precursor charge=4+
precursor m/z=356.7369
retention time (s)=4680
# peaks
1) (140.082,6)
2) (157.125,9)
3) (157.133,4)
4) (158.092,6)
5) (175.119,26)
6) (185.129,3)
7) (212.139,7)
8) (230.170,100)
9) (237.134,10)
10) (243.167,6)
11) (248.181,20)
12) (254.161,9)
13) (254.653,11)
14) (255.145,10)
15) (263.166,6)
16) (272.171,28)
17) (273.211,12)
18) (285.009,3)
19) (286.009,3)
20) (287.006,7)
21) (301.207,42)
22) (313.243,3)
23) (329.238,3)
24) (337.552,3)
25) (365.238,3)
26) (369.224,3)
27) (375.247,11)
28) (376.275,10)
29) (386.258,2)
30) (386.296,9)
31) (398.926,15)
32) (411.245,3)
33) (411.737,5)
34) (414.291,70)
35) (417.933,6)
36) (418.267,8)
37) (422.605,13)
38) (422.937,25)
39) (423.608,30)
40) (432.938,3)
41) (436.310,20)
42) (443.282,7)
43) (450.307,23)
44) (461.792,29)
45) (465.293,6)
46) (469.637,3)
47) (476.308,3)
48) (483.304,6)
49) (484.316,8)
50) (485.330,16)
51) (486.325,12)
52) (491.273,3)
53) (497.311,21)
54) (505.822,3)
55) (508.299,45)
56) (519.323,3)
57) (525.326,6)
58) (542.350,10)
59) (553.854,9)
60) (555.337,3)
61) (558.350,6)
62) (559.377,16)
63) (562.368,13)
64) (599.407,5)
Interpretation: [TMT6plex]-ALAGK[TMT6plex]PRPR - 99%
Modified residues: a TMT 6/10/11-plex tag on the N-terminus and a TMT 6/10/11-plex tag on K5; Elemental formula: C58[13C]8H116N18[15N]2O14; Monoisotopic mass: 1422.9189 Da; Backbone bonds with an ion: 7 of 8; Source protein: Transmembrane protein 161A (TMEM161A, Q9NX61); Order not shown by the fragments: P6-R7
Peak identities: int(LA-28) (157.133), y1-17 (158.092), y1 (175.119), int(LA) (185.129), whole tag (230.170), y2-18 (254.161), y4-17^2 (254.653), y2-17 (255.145), y4^2 (263.166), y2 (272.171), a1 (273.211), b1 (301.207), y7^3 (337.552), y8^3 (375.247), a2 (386.296), y3-17 (411.245), b2 (414.291), b5^2 (450.307), y6-17^2 (461.792), b3 (485.330), int(AGK[TMT6plex]) (486.325), y7-17^2 (497.311), y7^2 (505.822), y4-17 (508.299), y4 (525.326), b4 (542.350), y8-17^2 (553.854), y8^2 (562.368), int(LAGK[TMT6plex]) (599.407)

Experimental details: Origin (species): Homo sapiens. Enzyme used for proteolysis: trypsin. Fragment spectra were generated by HCD and measured on Q Exactive.